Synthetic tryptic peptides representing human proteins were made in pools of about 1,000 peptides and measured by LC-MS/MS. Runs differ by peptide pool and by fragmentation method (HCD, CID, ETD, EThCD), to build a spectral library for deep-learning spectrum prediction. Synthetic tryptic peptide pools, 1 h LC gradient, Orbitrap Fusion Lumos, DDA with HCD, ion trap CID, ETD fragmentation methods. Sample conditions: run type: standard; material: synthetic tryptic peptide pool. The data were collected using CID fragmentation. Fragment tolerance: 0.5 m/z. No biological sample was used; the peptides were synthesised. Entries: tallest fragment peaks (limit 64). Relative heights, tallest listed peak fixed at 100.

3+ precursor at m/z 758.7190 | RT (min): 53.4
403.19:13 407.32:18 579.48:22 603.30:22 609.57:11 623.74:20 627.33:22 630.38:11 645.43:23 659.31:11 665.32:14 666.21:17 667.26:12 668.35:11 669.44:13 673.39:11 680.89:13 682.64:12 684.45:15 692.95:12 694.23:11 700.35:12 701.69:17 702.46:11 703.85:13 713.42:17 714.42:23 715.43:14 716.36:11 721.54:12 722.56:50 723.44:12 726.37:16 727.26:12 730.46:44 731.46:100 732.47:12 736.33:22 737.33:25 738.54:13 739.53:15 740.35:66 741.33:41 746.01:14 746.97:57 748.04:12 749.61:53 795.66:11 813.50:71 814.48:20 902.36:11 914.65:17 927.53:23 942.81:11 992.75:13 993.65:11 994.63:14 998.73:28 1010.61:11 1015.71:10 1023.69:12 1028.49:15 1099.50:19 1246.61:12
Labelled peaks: 403.19 is y3; 603.30 is y5; 623.74 is b11++; 680.89 is b12++; 722.56 is b13-H2O++; 731.46 is b13++; 813.50 is y7; 814.48 is y7 M+1; 914.65 is y8; 927.53 is b8; 1010.61 is y9-H2O; 1023.69 is y18++; 1028.49 is y9; 1099.50 is b10; 1246.61 is b11
Peptide matches:
- LDSHTLIM[Oxidation]GDFNTPLSILDR | 99%
Theoretical neutral mass: 2273.1362 Da; Matched intensity: 32%; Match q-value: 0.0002; Specificity: one end was not made by the enzyme